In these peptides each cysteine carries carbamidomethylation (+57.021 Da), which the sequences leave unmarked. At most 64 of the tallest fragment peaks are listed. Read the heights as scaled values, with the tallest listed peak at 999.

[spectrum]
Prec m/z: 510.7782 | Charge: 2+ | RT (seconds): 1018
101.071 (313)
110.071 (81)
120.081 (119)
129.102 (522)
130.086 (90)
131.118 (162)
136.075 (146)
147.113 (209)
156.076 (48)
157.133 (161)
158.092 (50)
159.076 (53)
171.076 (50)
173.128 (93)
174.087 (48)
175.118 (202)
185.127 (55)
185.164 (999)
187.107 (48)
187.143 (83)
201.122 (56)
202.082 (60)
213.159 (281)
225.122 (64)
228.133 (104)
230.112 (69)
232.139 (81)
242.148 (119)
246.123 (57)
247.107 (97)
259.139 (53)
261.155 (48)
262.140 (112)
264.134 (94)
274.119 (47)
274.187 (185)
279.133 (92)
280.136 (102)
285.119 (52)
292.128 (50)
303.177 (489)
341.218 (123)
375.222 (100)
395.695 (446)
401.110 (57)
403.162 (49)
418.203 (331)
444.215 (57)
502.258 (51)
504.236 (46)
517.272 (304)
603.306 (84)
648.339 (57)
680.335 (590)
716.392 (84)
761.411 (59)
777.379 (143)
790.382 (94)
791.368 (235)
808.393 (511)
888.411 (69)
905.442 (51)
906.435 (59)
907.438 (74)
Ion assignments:
175.118  y1 +R
232.139  y2 +G
303.177  y3 +A
418.203  y4 +D
517.272  y5 +V
259.139  y5++
680.335  y6 +Y
808.393  y7 +Q
213.159  b2 +LV
341.218  b3 +Q
158.092  y1-NH3
790.382  y7-H2O
791.368  y7-NH3
395.695  y7-H2O++
185.164  a2
502.258  prec-NH3++
228.133  VQ internal
264.134  QY-CO internal
292.128  QY internal
101.071  imm(Q)
136.075  imm(Y)
Top candidate: LVQYVDAGR
Estimated probability: 99%
Chemical formula: C45H73N13O14
Calculated monoisotopic mass: 1019.5400 Da
Share of listed intensity explained: 58%
Backbone bonds with an ion: 7 of 8
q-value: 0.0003

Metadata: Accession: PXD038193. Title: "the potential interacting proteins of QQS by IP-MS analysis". Sample from Arabidopsis thaliana. Experimental condition: material: anthers; time: flower stage 12-15; genotype: wild type; extract: anti-FLAG immunoprecipitation. Enzymatic digestion was performed using trypsin. Instrument: LTQ (fragmentation by HCD).